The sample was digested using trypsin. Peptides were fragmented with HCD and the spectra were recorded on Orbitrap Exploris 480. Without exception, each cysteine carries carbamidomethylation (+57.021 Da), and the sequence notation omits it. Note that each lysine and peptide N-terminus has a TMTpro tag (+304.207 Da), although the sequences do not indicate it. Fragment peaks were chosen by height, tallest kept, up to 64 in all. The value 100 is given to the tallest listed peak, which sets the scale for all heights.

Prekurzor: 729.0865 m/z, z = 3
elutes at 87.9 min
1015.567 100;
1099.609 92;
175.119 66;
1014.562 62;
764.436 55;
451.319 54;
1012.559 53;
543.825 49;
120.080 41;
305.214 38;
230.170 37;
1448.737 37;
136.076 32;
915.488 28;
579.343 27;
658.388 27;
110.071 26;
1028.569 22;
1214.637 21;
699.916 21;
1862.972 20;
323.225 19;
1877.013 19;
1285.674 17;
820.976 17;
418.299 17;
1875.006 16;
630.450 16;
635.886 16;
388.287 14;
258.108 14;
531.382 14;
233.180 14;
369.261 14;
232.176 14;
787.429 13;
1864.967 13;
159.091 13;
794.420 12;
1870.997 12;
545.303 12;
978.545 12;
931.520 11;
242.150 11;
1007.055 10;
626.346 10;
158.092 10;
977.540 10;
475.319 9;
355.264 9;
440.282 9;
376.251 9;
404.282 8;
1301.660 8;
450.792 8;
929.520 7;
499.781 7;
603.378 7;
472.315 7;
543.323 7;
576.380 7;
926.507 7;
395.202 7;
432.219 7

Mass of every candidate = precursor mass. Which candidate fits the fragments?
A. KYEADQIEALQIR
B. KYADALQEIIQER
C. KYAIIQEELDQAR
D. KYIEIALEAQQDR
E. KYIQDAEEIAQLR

B, KYADALQEIIQER.

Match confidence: very strong, 99%
Matched peaks: 136.08 Imm-Y | 158.09 y1-NH3 | 175.12 y1 | 242.15 internal-LQ | 258.11 internal-QE | 305.21 whole tag | 369.26 b1 2+ | 432.22 y3 | 450.79 b2 2+ | 543.83 b4 2+ | 545.30 y4 | 579.34 b5 2+ | 635.89 b6 2+ | 658.39 y5 | 699.92 b7 2+ | 764.44 b8 2+ | 787.43 y6 | 820.98 b9 2+ | 915.49 y7 | 1028.57 y8 | 1099.61 y9 | 1214.64 y10 | 1285.67 y11 | 1448.74 y12